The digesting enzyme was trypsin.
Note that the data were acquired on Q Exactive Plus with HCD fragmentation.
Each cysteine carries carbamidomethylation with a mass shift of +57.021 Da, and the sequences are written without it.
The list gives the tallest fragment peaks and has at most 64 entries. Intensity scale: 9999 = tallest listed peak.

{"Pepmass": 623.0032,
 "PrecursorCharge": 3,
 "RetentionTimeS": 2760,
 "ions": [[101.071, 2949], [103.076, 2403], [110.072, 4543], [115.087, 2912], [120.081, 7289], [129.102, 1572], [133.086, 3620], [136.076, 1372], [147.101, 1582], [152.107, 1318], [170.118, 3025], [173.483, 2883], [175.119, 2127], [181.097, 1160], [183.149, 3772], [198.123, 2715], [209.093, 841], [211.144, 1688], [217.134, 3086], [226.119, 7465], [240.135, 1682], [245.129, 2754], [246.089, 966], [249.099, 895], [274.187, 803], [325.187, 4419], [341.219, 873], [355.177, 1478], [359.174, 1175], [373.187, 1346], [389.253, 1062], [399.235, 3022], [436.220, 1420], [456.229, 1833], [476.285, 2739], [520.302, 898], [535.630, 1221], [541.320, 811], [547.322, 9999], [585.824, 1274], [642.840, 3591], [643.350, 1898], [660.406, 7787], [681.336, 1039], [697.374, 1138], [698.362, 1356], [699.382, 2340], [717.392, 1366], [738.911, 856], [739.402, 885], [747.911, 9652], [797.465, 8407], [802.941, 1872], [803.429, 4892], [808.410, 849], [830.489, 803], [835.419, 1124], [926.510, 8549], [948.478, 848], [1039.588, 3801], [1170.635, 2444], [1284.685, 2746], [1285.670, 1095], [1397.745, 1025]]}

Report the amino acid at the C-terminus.
Arginine (R).

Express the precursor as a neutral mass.
Taking the proton mass 1.00728 off the m/z and then multiplying by 3 gives 1865.988 Da.

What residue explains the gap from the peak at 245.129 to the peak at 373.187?
The gap equals 128.058 and corresponds to glutamine (Q), which has a residue mass of 128.059.

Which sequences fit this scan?
FPQPLNMLEHLASK[hydroxyisobutyryl]R
Certainty: 0.90

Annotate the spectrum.
immonium Q (101.07) | immonium H (110.07) | immonium F (120.08) | y1 (175.12) | int. PL-CO (183.15) | int. PQ-CO (198.12) | int. PL (211.14) | a2 (217.13) | int. PQ (226.12) | b2 (245.13) | int. NM (246.09) | int. PLN (325.19) | b3-H2O (355.18) | int. LNM (359.17) | b3 (373.19) | y2 (389.25) | y6++ (399.24) | int. PLNM (456.23) | y3 (476.29) | y8++ (520.30) | y4 (547.32) | y9++ (585.82) | y10++ (642.84) | y5 (660.41) | b6 (697.37) | int. PLNMLE (698.36) | y11++ (699.38) | y12-H2O++ (738.91) | y12-NH3++ (739.40) | y12++ (747.91) | y6 (797.47) | y13-H2O++ (802.94) | y13-NH3++ (803.43) | y7 (926.51) | y8 (1039.59) | y9 (1170.64) | y10 (1284.69) | y11 (1397.75)

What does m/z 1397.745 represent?
m/z 1397.745, ion y11, the last 11 residues (LNMLEHLASKR), charge 1+.